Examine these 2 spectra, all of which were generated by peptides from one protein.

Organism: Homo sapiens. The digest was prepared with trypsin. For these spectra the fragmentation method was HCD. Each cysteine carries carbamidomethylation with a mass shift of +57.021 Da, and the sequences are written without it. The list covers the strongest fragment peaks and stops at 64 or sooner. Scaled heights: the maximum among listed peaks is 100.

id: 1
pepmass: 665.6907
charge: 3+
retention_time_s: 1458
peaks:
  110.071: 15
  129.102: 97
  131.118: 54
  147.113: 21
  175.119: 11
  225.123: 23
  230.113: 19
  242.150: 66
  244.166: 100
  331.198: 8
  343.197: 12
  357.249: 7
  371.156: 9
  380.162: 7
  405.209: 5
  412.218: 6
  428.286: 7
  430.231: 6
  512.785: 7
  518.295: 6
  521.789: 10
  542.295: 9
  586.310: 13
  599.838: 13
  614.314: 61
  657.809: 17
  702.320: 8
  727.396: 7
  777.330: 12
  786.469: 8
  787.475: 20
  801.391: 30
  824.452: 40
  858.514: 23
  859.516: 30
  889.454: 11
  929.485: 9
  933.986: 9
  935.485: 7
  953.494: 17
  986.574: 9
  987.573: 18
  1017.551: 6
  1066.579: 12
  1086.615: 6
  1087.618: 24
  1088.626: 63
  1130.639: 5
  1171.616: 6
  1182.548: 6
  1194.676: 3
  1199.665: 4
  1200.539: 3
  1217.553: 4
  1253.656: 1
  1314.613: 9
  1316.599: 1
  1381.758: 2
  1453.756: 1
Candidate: KGQEVCVKIEPIPGESPK, 99%
Identified fragments: 129.102 is y1-H2O+, 147.113 is y1+, 244.166 is y2+, 331.198 is y3+, 371.156 is PGES internal, 512.785 is b9-H2O++, 521.789 is b9++, 542.295 is b5+, 586.310 is b10++, 614.314 is y6+, 702.320 is b6+, 727.396 is y7+, 801.391 is b7+, 824.452 is y8+, 929.485 is b8+, 933.986 is y17++, 935.485 is y9-H2O+, 953.494 is y9+, 1066.579 is y10+, 1171.616 is b10+, 1194.676 is y11+, 1381.758 is b12+

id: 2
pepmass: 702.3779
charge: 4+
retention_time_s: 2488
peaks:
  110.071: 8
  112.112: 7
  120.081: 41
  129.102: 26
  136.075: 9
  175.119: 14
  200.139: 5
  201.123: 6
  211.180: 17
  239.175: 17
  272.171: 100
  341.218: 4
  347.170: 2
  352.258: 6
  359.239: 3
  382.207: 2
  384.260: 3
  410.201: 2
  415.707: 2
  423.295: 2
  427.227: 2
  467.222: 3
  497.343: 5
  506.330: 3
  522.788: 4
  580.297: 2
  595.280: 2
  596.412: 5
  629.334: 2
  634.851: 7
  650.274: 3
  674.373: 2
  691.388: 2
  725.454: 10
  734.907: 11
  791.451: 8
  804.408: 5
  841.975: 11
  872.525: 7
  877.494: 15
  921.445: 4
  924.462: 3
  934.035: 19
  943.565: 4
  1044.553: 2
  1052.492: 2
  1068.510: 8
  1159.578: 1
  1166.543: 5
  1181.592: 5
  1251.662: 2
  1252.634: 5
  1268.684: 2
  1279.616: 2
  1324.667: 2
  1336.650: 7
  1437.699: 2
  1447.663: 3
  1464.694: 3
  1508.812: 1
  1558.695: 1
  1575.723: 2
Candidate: AKAIIVEFAQQGLNAALFYENKDPR, 99%
Identified fragments: 120.081 is imm(F), 136.075 is imm(Y), 175.119 is y1+, 200.139 is b2+, 272.171 is y2+, 347.170 is FAQ internal, 384.260 is b4+, 427.227 is QQGL internal, 497.343 is b5+, 596.412 is b6+, 629.334 is y5+, 725.454 is b7+, 804.408 is y14++, 872.525 is b8+, 921.445 is y7+, 943.565 is b9+, 1068.510 is y8+, 1181.592 is y9+, 1252.634 is y10+, 1437.699 is y12+

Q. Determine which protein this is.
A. Eukaryotic translation initiation factor 5B (EIF5B, O60841).

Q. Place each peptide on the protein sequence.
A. AKAIIVEFAQQGLNAALFYENKDPR (791-815), KGQEVCVKIEPIPGESPK (1153-1170).

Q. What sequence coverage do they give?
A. Of 1220 residues, they cover 43 (4%).